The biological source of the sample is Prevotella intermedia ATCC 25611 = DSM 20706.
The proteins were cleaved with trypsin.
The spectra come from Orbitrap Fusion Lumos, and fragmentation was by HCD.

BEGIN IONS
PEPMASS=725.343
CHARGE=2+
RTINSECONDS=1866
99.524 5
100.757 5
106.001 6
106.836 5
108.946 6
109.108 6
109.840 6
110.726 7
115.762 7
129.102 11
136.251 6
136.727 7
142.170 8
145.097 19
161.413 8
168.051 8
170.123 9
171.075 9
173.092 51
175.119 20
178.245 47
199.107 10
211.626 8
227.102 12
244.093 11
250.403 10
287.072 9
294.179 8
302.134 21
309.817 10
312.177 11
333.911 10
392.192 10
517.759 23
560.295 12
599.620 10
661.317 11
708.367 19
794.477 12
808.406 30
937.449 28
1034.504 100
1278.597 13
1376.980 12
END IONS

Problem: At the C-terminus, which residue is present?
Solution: Arginine, written R.

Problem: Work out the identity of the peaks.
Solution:
ion	m/z
y1+	175.119
y2+	312.177
y4+	560.295
y6+	808.406
y7+	937.449
y8+	1034.504
y8++	517.759
b2+	173.092
b3+	302.134
a2+	145.097
internal-PE-CO	199.107
internal-PE	227.102
internal-EN	244.093

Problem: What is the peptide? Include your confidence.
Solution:
1. TAENPETFFTHR | 0.99

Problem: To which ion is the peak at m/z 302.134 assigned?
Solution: Peak at m/z 302.134, assigned b3+: the first 3 residues (TAE), charge 1+.